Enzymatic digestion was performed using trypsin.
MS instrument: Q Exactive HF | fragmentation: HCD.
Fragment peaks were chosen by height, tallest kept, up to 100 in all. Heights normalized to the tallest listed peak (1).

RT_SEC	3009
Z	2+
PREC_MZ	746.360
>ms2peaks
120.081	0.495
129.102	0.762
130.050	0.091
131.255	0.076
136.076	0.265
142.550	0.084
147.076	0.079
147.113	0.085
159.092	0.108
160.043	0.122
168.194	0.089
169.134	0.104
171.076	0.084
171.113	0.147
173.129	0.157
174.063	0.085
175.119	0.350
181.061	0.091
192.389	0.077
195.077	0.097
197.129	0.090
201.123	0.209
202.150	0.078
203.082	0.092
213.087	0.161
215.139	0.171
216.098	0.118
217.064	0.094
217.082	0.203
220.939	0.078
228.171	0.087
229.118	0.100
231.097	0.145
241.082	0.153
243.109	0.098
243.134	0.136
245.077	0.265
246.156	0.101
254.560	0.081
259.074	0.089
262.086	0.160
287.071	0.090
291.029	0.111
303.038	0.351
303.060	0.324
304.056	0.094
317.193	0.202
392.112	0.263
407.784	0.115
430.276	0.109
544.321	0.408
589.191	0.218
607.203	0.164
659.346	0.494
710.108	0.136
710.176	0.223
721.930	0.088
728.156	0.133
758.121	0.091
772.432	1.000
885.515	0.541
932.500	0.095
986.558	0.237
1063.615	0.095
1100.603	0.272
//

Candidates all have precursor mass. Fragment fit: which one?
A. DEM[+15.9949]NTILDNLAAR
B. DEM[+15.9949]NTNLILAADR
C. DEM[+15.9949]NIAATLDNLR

The answer is A, DEM[+15.9949]NTILDNLAAR.

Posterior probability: 0.99
What each peak is:
  175.119 y1
  197.129 int(TI-H2O)
  201.123 int(LD-CO)
  215.139 int(TI)
  216.098 int(NT)
  217.082 a2
  229.118 int(LD)
  245.077 b2
  246.156 y2
  262.086 int(M[+15.9949]N)
  317.193 y3
  392.112 b3
  430.276 y4
  544.321 y5
  589.191 b5-H2O
  607.203 b5
  659.346 y6
  772.432 y7
  885.515 y8
  986.558 y9
  1100.603 y10